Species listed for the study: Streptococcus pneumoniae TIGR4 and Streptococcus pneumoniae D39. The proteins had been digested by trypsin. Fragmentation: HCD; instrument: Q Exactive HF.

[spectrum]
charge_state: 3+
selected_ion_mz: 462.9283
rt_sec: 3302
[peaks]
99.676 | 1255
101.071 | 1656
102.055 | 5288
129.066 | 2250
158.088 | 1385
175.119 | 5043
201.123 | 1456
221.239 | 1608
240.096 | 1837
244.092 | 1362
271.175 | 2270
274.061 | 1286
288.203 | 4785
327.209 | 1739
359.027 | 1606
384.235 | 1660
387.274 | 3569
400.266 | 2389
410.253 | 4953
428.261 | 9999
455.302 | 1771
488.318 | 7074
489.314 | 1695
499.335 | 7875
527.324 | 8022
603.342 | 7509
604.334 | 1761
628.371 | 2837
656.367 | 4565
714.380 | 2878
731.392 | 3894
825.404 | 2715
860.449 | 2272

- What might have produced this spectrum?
    RGLTVEQDTVLR (99%)

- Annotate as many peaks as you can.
  175.119 -> y1+ +R, 288.203 -> y2+ +L, 387.274 -> y3+ +V, 488.318 -> y4+ +T, 603.342 -> y5+ +D, 731.392 -> y6+ +Q, 860.449 -> y7+ +E, 327.209 -> b3+ +RGL, 428.261 -> b4+ +T, 527.324 -> b5+ +V, 656.367 -> b6+ +E, 271.175 -> y2-NH3+, 714.380 -> y6-NH3+, 410.253 -> b4-H2O+, 400.266 -> a4+, 499.335 -> a5+, 628.371 -> a6+, 201.123 -> internal TV, 244.092 -> internal QD, 101.071 -> imm(Q), 102.055 -> imm(E)

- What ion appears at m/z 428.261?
  The peak at m/z 428.261 belongs to b4+, i.e. the first 4 residues (RGLT), charge 1+.

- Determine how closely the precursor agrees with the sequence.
  Computed m/z 462.9282, giving +0.3 ppm error.